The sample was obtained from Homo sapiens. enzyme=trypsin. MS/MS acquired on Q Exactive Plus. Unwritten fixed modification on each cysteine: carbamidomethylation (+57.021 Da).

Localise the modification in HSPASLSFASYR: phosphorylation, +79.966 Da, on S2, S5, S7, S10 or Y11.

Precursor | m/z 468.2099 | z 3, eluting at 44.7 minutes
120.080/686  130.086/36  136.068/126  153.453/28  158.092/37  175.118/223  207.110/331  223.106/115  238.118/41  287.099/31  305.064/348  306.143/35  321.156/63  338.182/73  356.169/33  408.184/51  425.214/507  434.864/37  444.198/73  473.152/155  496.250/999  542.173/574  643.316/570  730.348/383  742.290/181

The site of modification is S2; the peptide is HS[Phospho]PASLSFASYR. The ion evidence from b2 at 305.064 and b4 at 473.152 matches a modified S2 and not a modification on S5. The ions b2 at 305.064, b4 at 473.152 and y6 at 730.348 fit S2 and not S7. Evidence: y3 at 425.214, y4 at 496.250 and y5 at 643.316. Fits S2. Does not fit S10.

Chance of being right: 99%
Interpreted peaks: imm. F (120.08); y1-NH3 (158.09); y1 (175.12); b2 (305.06); internal SFA (306.14); y2-NH3 (321.16); y2 (338.18); y3-NH3 (408.18); y3 (425.21); b4 (473.15); y4 (496.25); b5-H2O (542.17); y5 (643.32); y6 (730.35); b7-H2O (742.29)